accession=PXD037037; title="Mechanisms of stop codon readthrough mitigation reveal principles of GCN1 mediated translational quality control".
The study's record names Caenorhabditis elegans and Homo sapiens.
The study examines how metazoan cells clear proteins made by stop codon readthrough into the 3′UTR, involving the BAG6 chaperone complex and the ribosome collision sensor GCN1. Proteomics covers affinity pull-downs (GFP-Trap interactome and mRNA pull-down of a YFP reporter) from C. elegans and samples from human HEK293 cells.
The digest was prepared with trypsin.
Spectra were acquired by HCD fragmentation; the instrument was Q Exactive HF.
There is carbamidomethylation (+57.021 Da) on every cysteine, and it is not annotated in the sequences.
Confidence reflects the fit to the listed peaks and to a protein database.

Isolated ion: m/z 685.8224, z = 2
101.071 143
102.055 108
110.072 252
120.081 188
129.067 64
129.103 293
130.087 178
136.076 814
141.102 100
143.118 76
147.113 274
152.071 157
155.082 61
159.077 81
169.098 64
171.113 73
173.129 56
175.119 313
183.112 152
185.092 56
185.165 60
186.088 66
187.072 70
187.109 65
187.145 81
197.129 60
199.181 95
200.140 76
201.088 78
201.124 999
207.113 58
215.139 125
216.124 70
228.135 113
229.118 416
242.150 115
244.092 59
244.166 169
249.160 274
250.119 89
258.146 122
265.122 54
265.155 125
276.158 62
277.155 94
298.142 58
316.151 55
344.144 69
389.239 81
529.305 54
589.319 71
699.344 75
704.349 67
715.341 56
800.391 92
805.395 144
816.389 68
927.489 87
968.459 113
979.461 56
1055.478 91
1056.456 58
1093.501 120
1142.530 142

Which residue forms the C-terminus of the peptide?
K (lysine).

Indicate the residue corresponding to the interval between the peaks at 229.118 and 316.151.
The observed gap, 87.033, agrees with the residue mass of serine (S), 87.032.

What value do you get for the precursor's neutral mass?
First m/z − 1.00728, then × 2: 1369.630 Da.

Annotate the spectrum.
- 102.055: imm(E)
- 129.103: y1-H2O+
- 130.087: y1-NH3+
- 136.076: imm(Y)
- 147.113: y1+
- 159.077: internal DA-CO
- 187.072: internal DA
- 201.088: internal AE
- 201.124: a2+
- 229.118: b2+
- 258.146: y2-H2O+
- 276.158: y2+
- 298.142: b3-H2O+
- 316.151: b3+
- 389.239: y3+
- 589.319: y5+
- 704.349: y6+
- 805.395: y7+
- 968.459: y8+
- 1142.530: y10+

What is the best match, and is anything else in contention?
DLSSYTDAELEK (99%)

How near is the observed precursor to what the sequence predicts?
Taking 685.8197 as the calculated m/z, the error equals +3.9 ppm.

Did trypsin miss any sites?
It has none.

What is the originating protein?
Boca/MESD chaperone for YWTD beta-propeller-EGF (bmy-1, Q8IG33, Caenorhabditis elegans), residues 26 to 37.

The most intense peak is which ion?
The signal at m/z 201.124 corresponds to a2+, namely the first 2 residues (DL), charge 1+, minus CO.